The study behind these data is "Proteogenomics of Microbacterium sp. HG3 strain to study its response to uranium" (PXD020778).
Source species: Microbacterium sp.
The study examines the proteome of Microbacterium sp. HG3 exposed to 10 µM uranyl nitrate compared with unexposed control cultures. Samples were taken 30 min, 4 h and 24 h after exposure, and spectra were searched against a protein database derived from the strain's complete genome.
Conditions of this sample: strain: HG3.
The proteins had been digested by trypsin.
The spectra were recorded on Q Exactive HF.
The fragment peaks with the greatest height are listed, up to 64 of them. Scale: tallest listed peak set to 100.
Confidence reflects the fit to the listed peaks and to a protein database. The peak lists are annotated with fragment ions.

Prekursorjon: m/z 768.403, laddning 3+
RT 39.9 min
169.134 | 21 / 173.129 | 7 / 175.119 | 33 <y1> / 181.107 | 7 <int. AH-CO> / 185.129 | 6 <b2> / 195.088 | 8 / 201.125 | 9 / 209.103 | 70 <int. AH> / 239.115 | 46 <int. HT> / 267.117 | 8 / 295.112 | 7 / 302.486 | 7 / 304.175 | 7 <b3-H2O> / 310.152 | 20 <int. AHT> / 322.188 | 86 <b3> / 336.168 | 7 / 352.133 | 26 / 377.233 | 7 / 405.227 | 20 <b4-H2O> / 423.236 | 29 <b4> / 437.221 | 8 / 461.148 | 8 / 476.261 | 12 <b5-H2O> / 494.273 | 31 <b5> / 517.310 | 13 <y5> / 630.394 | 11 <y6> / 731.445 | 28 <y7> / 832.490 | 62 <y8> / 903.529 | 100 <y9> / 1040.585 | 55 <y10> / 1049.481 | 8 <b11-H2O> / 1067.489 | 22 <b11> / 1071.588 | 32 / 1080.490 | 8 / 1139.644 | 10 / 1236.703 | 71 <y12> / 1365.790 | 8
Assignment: IAHTAIDGC[Carbamidomethyl]GAPVHATTLTGLAR
Probability correct: 99%
Other contenders: none
PTMs: carbamidomethylation on C9
Chemical formula: C98H163N31O31S
Calculated monoisotopic mass: 2302.1852 Da
Intensity explained: 80%
Backbone bonds with an ion: 12 of 22
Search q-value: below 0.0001
Residues the ladder does not order: I1-A2, I6-A11, P12-V13, T19-A22